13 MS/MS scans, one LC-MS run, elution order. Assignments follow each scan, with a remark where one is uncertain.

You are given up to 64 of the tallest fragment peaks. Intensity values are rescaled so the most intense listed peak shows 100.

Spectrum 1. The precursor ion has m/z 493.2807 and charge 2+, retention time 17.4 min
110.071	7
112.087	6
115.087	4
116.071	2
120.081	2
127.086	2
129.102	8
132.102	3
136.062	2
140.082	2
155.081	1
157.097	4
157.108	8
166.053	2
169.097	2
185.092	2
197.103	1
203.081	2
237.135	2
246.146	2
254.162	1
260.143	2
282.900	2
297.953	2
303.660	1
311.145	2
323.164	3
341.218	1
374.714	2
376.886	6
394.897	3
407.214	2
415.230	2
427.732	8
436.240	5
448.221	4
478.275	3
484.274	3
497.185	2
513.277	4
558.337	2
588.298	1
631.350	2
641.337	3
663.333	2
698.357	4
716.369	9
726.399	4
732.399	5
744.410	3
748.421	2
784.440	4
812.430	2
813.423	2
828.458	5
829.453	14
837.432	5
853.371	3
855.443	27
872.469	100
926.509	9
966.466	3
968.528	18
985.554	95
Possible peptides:
#1 RPTSAQGRL	0.90
Matched peaks: 112.087 = imm(R-NH3); 132.102 = y1; 237.135 = b2-NH3; 254.162 = b2; 415.230 = y8^2+; 427.732 = b8^2+; 484.274 = p-H2O^2+; 513.277 = b5; 631.350 = y6; 641.337 = b6; 698.357 = b7; 732.399 = y7; 812.430 = y8-NH3; 829.453 = y8; 837.432 = b8-NH3; 985.554 = p

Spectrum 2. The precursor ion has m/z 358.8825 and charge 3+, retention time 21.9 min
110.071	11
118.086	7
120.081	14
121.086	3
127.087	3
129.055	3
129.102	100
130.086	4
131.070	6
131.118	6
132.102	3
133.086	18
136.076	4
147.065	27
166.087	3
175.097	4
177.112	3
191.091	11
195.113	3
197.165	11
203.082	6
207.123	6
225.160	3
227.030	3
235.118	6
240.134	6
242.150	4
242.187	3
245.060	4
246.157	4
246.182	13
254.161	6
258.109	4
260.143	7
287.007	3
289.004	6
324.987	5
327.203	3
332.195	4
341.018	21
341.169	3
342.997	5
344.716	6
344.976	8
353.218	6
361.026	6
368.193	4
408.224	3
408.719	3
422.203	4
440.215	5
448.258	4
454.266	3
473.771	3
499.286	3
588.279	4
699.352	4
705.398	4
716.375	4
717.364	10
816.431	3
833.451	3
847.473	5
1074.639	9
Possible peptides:
#1 KIQEKAMKV	0.90
Matched peaks: 118.086 = y1; 177.112 = b3-NH3^2+; 225.160 = b2-NH3; 242.187 = b2; 246.182 = y2; 353.218 = b3-NH3; 408.224 = y7-H2O^2+; 408.719 = y7-NH3^2+; 448.258 = y4; 473.771 = y8^2+; 499.286 = b4; 705.398 = y6; 816.431 = y7-NH3; 833.451 = y7; 1074.639 = p

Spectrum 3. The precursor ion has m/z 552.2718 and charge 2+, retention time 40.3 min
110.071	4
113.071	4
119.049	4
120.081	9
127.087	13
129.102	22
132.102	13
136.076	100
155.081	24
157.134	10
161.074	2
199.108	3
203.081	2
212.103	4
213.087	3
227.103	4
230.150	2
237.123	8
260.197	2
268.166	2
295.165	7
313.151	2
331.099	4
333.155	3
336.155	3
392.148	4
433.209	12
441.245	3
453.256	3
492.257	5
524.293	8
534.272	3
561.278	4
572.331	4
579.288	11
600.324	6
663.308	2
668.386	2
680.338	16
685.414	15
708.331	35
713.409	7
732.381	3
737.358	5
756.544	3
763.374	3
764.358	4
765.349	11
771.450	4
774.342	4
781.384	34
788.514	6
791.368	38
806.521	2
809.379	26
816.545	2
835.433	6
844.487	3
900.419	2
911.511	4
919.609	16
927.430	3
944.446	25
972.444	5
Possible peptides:
#1 RAYTSETYL	0.99
Matched peaks: 132.102 = y1; 136.076 = imm(Y); 295.165 = y2; 336.155 = int AYT; 492.257 = b4; 561.278 = b5-H2O; 579.288 = b5; 680.338 = a6; 708.331 = b6; 781.384 = a7; 791.368 = b7-H2O; 809.379 = b7; 944.446 = a8; 972.444 = b8

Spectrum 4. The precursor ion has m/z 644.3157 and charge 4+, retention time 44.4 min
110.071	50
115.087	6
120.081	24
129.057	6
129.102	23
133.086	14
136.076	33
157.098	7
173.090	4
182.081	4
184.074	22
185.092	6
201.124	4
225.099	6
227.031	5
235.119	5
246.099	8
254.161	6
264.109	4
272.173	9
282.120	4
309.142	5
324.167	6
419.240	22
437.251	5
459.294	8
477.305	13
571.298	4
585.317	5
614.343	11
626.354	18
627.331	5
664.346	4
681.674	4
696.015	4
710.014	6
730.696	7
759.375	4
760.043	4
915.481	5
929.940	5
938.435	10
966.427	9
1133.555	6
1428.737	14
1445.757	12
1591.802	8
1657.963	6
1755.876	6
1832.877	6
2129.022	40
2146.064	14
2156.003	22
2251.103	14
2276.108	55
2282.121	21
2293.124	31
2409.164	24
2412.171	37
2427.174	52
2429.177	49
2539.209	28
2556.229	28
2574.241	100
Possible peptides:
#1 GSHSMRYFYTSVSRPGRGEPRF	0.90
Matched peaks: 110.071 = imm(H); 120.081 = imm(F); 136.076 = imm(Y); 264.109 = b3-H2O; 282.120 = b3; 419.240 = y3; 571.298 = y10-NH3^2+; 664.346 = y12-NH3^2+; 915.481 = y8; 938.435 = a8; 966.427 = b8; 1428.737 = y13-NH3; 1445.757 = y13; 1591.802 = y14-NH3; 1755.876 = y15; 2156.003 = b19; 2276.108 = y19-NH3; 2293.124 = y19; 2409.164 = b21; 2412.171 = y20-H2O; 2574.241 = p

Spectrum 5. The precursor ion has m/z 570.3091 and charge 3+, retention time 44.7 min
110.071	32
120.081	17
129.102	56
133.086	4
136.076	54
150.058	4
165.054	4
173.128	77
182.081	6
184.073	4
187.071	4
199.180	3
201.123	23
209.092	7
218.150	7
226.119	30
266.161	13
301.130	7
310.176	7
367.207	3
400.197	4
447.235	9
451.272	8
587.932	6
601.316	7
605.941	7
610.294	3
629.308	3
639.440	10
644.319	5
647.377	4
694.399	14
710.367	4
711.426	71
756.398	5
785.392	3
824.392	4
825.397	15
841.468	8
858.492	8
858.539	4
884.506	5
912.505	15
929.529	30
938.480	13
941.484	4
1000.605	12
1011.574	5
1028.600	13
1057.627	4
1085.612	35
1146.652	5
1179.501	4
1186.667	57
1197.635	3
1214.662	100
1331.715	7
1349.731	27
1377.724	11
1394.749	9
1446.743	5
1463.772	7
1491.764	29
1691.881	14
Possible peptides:
#1 VRRALDFAVGEYNKA	0.99
Matched peaks: 120.081 = b2-NH3^2+; 136.076 = imm(Y); 187.071 = int GE; 201.123 = y2-NH3; 218.150 = y2; 694.399 = b6-NH3; 711.426 = b6; 841.468 = b7-NH3; 858.492 = b7; 912.505 = b8-NH3; 929.529 = b8; 1000.605 = a9; 1011.574 = b9-NH3; 1028.600 = b9; 1057.627 = a10; 1085.612 = b10; 1186.667 = a11; 1197.635 = b11-NH3; 1214.662 = b11; 1349.731 = a12; 1377.724 = b12; 1463.772 = a13; 1491.764 = b13

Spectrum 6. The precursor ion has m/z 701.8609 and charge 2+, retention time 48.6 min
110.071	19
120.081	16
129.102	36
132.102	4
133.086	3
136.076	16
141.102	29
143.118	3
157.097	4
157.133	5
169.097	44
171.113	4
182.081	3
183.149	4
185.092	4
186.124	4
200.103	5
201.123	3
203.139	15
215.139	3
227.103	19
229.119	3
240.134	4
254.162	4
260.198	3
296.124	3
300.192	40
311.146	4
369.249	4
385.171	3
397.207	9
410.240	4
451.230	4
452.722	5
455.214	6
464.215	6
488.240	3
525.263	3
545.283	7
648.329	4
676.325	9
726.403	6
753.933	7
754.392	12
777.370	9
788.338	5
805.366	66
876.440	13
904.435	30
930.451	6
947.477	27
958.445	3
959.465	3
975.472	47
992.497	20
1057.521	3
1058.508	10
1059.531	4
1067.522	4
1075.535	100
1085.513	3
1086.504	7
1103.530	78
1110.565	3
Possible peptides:
#1 RPYQMEVAQPAL	0.99
Matched peaks: 132.102 = y1; 136.076 = imm(Y); 141.102 = int PA-CO; 143.118 = int VA-CO; 169.097 = int PA; 171.113 = int VA; 200.103 = int AQ; 201.123 = int EV-CO; 203.139 = y2; 229.119 = int EV; 254.162 = b2; 300.192 = y3; 410.240 = y4-H2O; 452.722 = b7^2+; 488.240 = b8^2+; 545.283 = b4; 648.329 = a5; 676.325 = b5; 777.370 = a6; 788.338 = b6-NH3; 805.366 = b6; 876.440 = a7; 904.435 = b7; 947.477 = a8; 958.445 = b8-NH3; 975.472 = b8; 1075.535 = a9; 1085.513 = b9-H2O; 1086.504 = b9-NH3; 1103.530 = b9

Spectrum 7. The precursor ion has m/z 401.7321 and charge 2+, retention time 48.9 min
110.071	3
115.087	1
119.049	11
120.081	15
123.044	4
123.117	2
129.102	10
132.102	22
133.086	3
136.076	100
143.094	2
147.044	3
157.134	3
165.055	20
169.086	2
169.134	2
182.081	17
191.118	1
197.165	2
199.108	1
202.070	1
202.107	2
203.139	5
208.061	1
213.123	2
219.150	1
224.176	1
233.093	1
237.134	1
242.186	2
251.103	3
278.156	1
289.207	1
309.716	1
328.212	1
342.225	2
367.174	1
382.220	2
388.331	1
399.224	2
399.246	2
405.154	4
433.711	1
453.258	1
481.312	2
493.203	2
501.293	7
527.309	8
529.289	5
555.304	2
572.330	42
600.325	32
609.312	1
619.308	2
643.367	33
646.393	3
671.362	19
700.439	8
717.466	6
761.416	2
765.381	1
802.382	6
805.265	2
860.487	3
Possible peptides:
#1 GPRAFAAL	0.95
Matched peaks: 120.081 = imm(F); 132.102 = y1; 203.139 = y2; 382.220 = b4; 501.293 = a5; 529.289 = b5; 572.330 = a6; 600.325 = b6; 643.367 = a7; 671.362 = b7

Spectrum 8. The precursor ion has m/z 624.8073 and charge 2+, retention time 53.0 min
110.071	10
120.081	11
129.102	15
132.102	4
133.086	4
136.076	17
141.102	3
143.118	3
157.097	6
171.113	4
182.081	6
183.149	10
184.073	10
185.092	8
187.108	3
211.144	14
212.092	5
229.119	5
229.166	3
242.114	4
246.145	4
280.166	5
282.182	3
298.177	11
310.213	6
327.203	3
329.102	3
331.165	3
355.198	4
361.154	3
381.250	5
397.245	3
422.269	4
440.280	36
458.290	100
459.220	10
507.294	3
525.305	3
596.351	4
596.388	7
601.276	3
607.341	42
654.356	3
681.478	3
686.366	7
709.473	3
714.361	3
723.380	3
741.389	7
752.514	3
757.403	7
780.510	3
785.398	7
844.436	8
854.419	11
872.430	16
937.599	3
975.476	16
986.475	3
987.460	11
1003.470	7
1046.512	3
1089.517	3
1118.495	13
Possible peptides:
#1 MPSRELASMNL	0.90
Matched peaks: 132.102 = y1; 229.119 = y2-NH3; 246.145 = y2; 601.276 = b5; 686.366 = a6; 714.361 = b6; 757.403 = a7; 785.398 = b7; 844.436 = a8; 854.419 = b8-H2O; 872.430 = b8; 975.476 = a9; 1003.470 = b9

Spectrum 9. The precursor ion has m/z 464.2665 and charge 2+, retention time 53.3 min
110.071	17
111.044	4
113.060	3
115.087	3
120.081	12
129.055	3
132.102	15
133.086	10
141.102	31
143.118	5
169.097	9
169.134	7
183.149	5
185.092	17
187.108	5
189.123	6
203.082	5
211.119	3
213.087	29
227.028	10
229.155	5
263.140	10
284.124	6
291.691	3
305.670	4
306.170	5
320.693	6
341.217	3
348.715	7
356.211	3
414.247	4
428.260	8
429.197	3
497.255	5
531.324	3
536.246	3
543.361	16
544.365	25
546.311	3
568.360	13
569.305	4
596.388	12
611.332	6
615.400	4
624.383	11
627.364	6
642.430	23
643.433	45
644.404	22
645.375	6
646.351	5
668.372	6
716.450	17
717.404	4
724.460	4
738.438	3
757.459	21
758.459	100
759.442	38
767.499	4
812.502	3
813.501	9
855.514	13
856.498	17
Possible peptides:
#1 APDLRSVGL	0.99
Matched peaks: 132.102 = y1; 141.102 = a2; 169.097 = b2; 189.123 = y2; 284.124 = b3; 531.324 = y5; 569.305 = int PDLRS; 644.404 = y6; 668.372 = int PDLRSV; 759.442 = y7

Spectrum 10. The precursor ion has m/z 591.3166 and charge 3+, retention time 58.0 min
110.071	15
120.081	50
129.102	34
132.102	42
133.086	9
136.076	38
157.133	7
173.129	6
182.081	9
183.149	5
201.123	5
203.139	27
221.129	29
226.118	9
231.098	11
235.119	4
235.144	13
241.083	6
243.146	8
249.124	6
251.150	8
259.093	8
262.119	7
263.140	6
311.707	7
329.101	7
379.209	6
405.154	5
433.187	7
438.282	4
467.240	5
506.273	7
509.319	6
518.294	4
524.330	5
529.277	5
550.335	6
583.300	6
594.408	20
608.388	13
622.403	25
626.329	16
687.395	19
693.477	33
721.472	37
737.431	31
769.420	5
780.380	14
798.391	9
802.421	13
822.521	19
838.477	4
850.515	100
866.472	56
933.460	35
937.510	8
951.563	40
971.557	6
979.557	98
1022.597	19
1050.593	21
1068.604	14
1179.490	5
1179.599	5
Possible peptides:
#1 IHQGFQSLLTEVNKTG	0.90
Matched peaks: 110.071 = imm(H); 120.081 = imm(F); 251.150 = b2; 379.209 = b3; 518.294 = y5; 583.300 = b5; 780.380 = b7-H2O; 798.391 = b7
Likely also present: LPARALVEEAL (2+), giving 132.102 = y1; 203.139 = y2; 438.282 = b4; 509.319 = b5; 622.403 = b6; 721.472 = b7; 850.515 = b8; 971.557 = y9; 979.557 = b9; 1050.593 = b10; 1068.604 = y10

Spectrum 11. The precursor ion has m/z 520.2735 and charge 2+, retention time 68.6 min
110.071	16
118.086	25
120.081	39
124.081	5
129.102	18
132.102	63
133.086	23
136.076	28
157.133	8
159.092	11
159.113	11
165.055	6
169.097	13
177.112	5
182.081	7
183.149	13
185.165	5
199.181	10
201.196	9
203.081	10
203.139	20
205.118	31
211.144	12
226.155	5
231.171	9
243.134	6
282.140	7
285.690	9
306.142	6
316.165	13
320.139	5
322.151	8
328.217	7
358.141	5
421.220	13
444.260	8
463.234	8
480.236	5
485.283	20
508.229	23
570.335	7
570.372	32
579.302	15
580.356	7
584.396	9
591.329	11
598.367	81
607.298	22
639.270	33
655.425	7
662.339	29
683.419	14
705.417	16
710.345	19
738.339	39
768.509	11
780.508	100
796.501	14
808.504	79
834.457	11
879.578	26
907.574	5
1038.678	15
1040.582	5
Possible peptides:
#1 VPSHWMVAL	0.99
Matched peaks: 110.071 = imm(H); 132.102 = y1; 159.092 = imm(W); 203.139 = y2; 421.220 = b4; 579.302 = a5; 607.298 = b5; 710.345 = a6; 738.339 = b6

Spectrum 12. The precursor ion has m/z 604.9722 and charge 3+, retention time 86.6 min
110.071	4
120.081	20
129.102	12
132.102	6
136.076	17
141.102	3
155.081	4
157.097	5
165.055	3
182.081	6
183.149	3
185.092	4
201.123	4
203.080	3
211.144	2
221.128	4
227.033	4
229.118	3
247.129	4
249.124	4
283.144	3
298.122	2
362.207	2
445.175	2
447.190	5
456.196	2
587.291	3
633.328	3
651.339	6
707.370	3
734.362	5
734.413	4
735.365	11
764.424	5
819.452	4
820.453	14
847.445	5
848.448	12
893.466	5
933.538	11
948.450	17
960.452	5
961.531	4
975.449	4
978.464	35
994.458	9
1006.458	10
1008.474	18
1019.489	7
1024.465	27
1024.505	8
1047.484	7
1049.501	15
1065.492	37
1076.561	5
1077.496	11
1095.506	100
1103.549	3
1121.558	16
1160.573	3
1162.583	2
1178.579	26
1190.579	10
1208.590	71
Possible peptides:
#1 SPPAAPPTNSELLSDLFG	0.60
#2 other	0.40
Matched peaks: 120.081 = imm(F); 157.097 = a2; 185.092 = b2; 633.328 = y6-H2O; 651.339 = y6; 764.424 = y7; 893.466 = y8; 1049.501 = b11; 1162.583 = b12

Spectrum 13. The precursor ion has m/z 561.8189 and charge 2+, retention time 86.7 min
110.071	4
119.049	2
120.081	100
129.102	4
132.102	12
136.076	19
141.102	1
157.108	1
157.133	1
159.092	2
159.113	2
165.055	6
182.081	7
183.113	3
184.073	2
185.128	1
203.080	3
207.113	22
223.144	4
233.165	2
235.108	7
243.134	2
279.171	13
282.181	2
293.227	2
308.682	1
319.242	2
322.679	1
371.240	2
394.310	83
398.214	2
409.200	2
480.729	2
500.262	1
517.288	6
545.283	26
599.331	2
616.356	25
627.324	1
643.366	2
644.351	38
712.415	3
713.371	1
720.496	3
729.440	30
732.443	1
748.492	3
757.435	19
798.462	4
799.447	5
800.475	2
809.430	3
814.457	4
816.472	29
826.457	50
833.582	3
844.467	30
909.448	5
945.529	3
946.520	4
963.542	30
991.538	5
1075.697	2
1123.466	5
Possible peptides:
#1 RPGSFVLSFL	0.99
Matched peaks: 120.081 = imm(F); 132.102 = y1; 207.113 = int SF-CO; 235.108 = int SF; 279.171 = y2; 322.679 = b6^2+; 398.214 = b4; 517.288 = a5; 545.283 = b5; 616.356 = a6; 627.324 = b6-NH3; 644.351 = b6; 729.440 = a7; 757.435 = b7; 816.472 = a8; 826.457 = b8-H2O; 844.467 = b8; 963.542 = a9; 991.538 = b9

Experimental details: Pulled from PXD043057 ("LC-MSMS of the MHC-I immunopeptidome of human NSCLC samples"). The sample under study is from Homo sapiens. Sample conditions: material: lung tumor tissue; clinical group: non-small cell lung carcinoma; extract: MHC class I immunoprecipitation (W6/32), eluted peptides. Keep in mind that nobody digested this sample with a protease before measuring it. Instrument of acquisition: orbitrap.